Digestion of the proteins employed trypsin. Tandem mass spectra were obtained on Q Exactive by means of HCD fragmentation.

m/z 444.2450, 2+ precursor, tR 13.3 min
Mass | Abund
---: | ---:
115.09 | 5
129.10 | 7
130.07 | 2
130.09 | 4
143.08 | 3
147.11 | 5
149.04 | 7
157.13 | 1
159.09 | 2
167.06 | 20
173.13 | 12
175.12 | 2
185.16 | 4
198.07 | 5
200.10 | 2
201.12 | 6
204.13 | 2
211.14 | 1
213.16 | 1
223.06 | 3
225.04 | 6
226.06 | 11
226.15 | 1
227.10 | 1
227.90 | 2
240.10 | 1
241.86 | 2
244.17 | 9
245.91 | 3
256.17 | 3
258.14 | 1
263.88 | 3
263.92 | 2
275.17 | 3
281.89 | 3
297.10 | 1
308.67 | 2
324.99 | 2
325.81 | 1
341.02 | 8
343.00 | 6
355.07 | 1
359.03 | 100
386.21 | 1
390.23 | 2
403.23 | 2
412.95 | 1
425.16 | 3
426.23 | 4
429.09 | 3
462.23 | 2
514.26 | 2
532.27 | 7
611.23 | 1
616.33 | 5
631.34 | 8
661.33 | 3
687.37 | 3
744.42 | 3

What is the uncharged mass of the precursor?
886.475 Da, which is the difference m/z − 1.00728 multiplied by 2.

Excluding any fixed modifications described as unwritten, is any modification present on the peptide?
No, nothing to report.

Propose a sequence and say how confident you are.
SLAPETAAK (almost certain)

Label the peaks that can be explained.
{"147.11": "y1", "390.23": "y4", "616.33": "y6", "308.67": "y6 2+", "687.37": "y7", "201.12": "b2", "129.10": "y1-H2O", "130.09": "y1-NH3", "173.13": "a2", "244.17": "a3"}

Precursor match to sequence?
The theoretical m/z is 444.2453, which gives an error of -0.6 ppm.

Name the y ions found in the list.
y1, y4, y6 and y7.

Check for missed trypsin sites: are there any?
No.

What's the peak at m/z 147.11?
m/z 147.11 corresponds to y1, i.e. the last residue (K), charge 1+.